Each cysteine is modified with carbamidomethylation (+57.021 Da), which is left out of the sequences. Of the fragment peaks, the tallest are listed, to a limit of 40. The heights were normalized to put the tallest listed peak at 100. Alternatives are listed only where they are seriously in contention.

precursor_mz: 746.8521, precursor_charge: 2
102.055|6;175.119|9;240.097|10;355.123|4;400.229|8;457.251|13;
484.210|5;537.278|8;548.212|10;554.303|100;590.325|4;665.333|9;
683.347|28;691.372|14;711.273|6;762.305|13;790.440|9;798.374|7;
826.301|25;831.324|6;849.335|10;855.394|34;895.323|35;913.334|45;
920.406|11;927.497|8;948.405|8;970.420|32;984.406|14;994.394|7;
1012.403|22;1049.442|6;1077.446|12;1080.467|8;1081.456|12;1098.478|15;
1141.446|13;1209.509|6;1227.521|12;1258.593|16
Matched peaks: 175.119 y1 | 590.325 y6 | 691.372 y7 | 790.440 y8 | 927.497 y9 | 1258.593 y13
Top candidate: SFGGGCHVTAAVSSR
Match confidence: 90%
Formula: C61H97N21O21S; Cleavages seen: 6 of 14; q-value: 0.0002; Precursor neutral mass: 1491.690 Da; Stretches of unproven order: S1-F2, G3-C6, A10-S14

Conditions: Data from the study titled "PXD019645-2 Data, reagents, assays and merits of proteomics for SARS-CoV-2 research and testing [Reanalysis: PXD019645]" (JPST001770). The proteins were cleaved with trypsin. These spectra were measured on Orbitrap Fusion Lumos.